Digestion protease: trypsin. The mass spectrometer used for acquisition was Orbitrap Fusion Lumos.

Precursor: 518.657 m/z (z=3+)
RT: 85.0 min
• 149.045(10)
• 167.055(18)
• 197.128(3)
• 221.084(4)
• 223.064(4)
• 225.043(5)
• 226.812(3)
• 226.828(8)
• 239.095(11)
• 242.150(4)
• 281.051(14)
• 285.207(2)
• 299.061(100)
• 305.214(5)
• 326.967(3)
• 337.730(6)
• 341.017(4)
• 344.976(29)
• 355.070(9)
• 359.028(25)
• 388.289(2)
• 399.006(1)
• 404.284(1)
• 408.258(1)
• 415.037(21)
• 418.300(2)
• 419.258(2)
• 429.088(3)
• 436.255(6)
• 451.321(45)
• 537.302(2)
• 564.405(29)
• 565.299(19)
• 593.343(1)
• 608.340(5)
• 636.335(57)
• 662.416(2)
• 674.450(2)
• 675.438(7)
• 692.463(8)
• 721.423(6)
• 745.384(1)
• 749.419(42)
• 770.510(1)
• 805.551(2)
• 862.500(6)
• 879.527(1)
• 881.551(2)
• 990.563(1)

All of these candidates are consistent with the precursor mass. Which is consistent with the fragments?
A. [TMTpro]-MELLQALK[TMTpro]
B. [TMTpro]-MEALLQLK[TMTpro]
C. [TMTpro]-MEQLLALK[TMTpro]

Answer: B
Number of matched b and y ions: 5 for A, 10 for B and 5 for C.

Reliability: 99%
What each peak is: 242.150 int(LQ), 305.214 whole tag, 408.258 a1, 436.255 b1, 451.321 y1, 537.302 a2, 564.405 y2, 565.299 b2, 608.340 a3, 636.335 b3, 674.450 y3-H2O, 675.438 y3-NH3, 692.463 y3, 721.423 a4, 749.419 b4, 805.551 y4, 862.500 b5, 990.563 b6